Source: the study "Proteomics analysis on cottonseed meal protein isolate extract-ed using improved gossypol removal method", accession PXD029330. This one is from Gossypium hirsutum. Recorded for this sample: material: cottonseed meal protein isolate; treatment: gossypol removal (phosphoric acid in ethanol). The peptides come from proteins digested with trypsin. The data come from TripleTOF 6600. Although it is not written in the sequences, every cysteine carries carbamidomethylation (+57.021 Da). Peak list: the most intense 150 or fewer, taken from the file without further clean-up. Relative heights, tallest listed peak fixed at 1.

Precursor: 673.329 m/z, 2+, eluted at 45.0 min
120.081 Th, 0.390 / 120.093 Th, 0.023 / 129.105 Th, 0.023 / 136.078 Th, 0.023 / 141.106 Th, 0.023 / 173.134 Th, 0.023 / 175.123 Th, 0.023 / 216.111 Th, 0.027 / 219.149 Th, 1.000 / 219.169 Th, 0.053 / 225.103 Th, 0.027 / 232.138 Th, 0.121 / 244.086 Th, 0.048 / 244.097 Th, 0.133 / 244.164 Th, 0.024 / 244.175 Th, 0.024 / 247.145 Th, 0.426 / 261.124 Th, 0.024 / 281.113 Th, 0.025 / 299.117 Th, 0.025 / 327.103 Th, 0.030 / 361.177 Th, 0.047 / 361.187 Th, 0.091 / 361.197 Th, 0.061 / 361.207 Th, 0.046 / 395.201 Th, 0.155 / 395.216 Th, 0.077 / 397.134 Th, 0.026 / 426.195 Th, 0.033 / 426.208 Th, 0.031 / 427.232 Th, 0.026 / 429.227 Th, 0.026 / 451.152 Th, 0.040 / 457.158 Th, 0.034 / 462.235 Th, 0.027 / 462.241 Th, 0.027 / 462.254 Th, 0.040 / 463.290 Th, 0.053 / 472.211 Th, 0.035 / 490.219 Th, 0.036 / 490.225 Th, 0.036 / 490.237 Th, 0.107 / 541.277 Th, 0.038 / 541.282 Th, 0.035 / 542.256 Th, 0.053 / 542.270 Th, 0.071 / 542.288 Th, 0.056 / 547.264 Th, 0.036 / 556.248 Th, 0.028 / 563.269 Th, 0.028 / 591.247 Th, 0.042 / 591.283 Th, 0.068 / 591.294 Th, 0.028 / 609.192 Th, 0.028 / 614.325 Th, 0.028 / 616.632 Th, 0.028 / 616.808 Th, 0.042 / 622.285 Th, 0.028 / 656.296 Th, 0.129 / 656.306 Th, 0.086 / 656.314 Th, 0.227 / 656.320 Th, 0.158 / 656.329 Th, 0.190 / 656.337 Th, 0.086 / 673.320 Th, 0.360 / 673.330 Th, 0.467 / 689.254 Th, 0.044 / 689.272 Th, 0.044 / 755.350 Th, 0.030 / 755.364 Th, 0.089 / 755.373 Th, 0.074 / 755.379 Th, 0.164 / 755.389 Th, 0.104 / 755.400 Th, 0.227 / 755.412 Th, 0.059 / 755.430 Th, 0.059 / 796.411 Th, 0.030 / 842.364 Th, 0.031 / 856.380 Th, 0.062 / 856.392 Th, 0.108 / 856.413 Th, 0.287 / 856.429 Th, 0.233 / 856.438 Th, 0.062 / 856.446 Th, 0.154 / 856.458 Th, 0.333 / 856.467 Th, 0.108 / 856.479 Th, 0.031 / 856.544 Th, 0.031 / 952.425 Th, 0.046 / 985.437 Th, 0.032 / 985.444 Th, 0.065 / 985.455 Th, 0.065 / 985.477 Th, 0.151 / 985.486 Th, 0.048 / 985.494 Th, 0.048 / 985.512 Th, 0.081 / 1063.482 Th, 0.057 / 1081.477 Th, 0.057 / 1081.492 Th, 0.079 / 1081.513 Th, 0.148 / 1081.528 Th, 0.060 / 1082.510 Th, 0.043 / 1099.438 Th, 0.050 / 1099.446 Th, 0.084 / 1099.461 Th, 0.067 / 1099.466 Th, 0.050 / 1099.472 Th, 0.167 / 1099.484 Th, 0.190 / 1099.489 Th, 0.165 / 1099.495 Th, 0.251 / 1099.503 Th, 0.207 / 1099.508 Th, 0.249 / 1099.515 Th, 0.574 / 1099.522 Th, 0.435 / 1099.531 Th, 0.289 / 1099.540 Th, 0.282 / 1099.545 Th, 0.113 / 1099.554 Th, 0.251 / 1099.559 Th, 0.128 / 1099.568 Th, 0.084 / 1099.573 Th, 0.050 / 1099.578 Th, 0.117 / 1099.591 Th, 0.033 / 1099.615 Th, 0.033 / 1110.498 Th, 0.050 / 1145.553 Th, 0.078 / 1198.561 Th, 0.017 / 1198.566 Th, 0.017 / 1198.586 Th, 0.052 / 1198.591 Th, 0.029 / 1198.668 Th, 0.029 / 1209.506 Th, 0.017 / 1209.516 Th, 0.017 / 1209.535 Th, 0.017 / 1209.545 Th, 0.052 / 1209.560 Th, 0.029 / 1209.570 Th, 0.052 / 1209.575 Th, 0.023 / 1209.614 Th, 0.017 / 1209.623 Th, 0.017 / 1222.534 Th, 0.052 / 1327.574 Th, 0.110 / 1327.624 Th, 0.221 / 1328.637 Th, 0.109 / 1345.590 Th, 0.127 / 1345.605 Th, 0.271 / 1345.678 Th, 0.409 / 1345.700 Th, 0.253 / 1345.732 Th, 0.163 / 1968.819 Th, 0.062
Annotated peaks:
- y2 +GR, 232.138
- y3 +Y, 395.201
- y4 +F, 542.270
- y5 +N, 656.314
- y6 +V, 755.379
- y7 +T, 856.429
- y8 +E, 985.477
- y9 +N, 1099.515
- y10 +V, 1198.586
- b2 +FV, 247.145
- b3 +N, 361.187
- b4 +E, 490.225
- b5 +T, 591.283
- y9-H2O, 1081.513
- b4-H2O, 472.211
- a2, 219.149
- a4, 462.235
- p++, 673.330
- imm F, 120.081
- imm Y, 136.078
- y9-H2O isotope, 1082.510
Peptide: FVNETVNFYGR
ID confidence: 99%
Next best: none in contention
Modifications: none
Formula: C62H88N16O18
Share of listed intensity explained: 29%